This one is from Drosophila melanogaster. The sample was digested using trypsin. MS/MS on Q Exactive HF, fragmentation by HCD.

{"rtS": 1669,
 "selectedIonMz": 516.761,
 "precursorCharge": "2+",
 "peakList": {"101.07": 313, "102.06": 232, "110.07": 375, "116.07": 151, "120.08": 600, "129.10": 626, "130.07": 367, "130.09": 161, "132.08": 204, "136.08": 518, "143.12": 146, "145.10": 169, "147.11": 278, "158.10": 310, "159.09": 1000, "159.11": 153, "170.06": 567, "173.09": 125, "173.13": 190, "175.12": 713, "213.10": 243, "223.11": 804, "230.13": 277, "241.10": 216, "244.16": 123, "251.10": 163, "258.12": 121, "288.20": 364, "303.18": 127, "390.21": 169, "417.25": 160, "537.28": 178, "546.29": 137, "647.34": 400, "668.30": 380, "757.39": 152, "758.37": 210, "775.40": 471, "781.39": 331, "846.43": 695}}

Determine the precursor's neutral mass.
1031.507 Da, where the mass equals 2 times (m/z − 1.00728).

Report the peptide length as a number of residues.
The peptide is 8 residues long.

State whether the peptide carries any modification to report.
None.

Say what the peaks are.
- y1 +R, 175.12
- y2 +L, 288.20
- y3 +E, 417.25
- y4 +E, 546.29
- y5 +T, 647.34
- y6 +Q, 775.40
- y7 +A, 846.43
- b2 +WA, 258.12
- y6-18, 757.39
- y6-17, 758.37
- a2, 230.13
- immonium Q, 101.07
- immonium E, 102.06
- immonium W, 159.09

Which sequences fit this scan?
* WAQTEELR: 99%

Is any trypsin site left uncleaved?
None present.

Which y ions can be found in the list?
y1, y2, y3, y4, y5, y6 and y7.